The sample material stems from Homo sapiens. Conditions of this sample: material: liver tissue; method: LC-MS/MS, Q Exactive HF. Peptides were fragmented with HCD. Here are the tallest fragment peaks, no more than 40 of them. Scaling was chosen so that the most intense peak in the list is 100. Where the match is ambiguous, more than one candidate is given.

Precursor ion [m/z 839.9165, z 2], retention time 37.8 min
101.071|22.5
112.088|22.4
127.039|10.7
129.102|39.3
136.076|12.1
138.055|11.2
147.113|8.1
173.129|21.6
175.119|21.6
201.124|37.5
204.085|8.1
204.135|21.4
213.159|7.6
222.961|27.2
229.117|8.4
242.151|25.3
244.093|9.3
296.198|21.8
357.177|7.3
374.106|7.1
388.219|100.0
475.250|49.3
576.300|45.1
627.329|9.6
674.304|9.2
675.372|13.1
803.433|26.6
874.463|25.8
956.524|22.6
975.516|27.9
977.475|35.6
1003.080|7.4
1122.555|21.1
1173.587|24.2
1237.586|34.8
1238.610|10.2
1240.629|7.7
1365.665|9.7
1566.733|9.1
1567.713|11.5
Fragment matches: y1 at 147.113, y2 at 204.135, y4 at 388.219, y5 at 475.250, y6 at 576.300, y7 at 675.372, y8 at 803.433, y9 at 874.463, y10 at 975.516, y11 at 1122.555, y12 at 1237.586, b2 at 201.124, y1-H2O at 129.102, y13-H2O^2 at 674.304, b3-H2O at 296.198, a2 at 173.129, int(IQ) at 242.151, int(QD) at 244.093, int(IQD) at 357.177, imm Q at 101.071
ID: ISIQDM[Oxidation]TAQVTSPSGK, 0.99
Explained intensity: 67%
Species: Homo sapiens
Precursor neutral mass: 1677.818 Da